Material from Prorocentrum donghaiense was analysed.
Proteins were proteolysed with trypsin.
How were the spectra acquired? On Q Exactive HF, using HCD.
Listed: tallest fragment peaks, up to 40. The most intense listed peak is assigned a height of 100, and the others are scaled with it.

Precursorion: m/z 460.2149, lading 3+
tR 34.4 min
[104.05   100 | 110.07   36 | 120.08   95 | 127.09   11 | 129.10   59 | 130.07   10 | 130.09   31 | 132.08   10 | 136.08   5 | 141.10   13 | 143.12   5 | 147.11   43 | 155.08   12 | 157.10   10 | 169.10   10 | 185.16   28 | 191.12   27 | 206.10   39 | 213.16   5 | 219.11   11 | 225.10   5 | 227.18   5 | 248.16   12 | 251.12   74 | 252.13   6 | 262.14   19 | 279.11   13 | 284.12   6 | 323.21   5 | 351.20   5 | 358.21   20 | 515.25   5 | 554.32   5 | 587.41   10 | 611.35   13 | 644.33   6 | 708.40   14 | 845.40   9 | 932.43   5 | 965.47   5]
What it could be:
#1 MFAPSHWM[+15.9949]LDK [99%]
Modifications: oxidation on M8; Backbone bonds with an ion: 6 of 10; Precursor neutral mass: 1377.623 Da; Residues whose order the peaks leave open: M1-F2, H6-L9
Fragment matches:
Imm-M	104.05
Imm-H	110.07
Imm-F	120.08
y1-H2O	129.10
y1-NH3	130.09
int AP-CO	141.10
y1	147.11
int AP	169.10
int FA-CO	191.12
int FA	219.11
int SH	225.10
a2	251.12
y2	262.14
b2	279.11
y8^2	515.25
y6	845.40
y7	932.43